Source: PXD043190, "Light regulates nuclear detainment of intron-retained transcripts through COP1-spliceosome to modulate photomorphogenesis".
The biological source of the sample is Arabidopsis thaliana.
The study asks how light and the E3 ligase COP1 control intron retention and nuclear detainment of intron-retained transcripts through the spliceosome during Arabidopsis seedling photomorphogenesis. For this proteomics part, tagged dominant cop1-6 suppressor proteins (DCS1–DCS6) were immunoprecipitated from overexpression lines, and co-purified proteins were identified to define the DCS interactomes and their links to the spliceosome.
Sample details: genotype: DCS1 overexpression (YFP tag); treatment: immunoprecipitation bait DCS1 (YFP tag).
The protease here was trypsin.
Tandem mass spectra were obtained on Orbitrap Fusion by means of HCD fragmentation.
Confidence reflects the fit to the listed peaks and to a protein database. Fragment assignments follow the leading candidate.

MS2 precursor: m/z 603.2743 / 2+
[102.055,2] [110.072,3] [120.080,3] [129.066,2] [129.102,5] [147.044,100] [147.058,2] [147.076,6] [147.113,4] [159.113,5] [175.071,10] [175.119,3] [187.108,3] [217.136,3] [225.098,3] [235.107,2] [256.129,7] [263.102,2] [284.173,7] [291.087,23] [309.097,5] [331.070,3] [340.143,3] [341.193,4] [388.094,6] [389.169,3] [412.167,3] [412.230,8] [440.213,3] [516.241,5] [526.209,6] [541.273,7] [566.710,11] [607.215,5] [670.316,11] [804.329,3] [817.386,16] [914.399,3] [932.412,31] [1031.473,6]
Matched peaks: 147.113 is y1+, 284.173 is y2+, 341.193 is y3+, 412.230 is y4+, 541.273 is y5+, 670.316 is y6+, 817.386 is y7+, 932.412 is y8+, 1031.473 is y9+, 516.241 is y9++, 175.071 is b2+, 389.169 is b4+, 129.102 is y1-H2O+, 914.399 is y8-H2O+, 256.129 is b3-H2O+, 147.076 is a2+, 102.055 is imm. E, 110.072 is imm. H, 120.080 is imm. F
Peptide call: SSVDFEEAGHK, very strong, 99%
PTMs: none
Precursor mass error: -1.6 ppm
Intensity explained: 42%
Cleavages seen: 9 of 10
Measured neutral mass: 1204.534 Da
Order taken from the database: none